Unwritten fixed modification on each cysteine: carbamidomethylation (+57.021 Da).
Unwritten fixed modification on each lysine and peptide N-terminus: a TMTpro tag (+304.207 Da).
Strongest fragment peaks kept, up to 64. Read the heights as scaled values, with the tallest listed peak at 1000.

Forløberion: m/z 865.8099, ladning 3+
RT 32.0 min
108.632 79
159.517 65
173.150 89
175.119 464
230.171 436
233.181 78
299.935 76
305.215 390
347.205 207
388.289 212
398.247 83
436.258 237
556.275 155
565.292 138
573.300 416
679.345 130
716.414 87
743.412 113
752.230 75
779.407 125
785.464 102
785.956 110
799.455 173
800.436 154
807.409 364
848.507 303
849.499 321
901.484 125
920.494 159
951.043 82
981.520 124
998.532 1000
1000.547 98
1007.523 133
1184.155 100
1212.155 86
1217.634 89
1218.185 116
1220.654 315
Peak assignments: [(175.119, "y1"), (305.215, "intact tag"), (347.205, "y3"), (436.258, "b1"), (556.275, "y5-NH3"), (565.292, "b2"), (573.300, "y5"), (679.345, "b3"), (743.412, "y7"), (779.407, "a4"), (785.956, "y13-H2O 2+"), (799.455, "b9 2+"), (800.436, "y8"), (807.409, "b4"), (901.484, "y9"), (920.494, "b5"), (981.520, "y10-NH3"), (998.532, "y10"), (1007.523, "b6")]
Proposed sequence: MENQLSASKPTGGLPETAR - firm, 99%
Monoisotopic mass: 2594.3983 Da | Bond coverage: 13 of 18 | Protein: Microtubule-actin cross-linking factor 1, isoforms 6/7 (Macf1, Q69ZZ9) | Residues: 2270-2288 | Protein's organism: Mus musculus | Observed mass: 2594.408 Da | Stretches of unproven order: A7-K9, G13-L14, P15-E16, T17-A18

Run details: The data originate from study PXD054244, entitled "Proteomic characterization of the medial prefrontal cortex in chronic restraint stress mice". Species of origin: Mus musculus. The proteins underwent trypsin digestion. Instrument used: Orbitrap Fusion Lumos.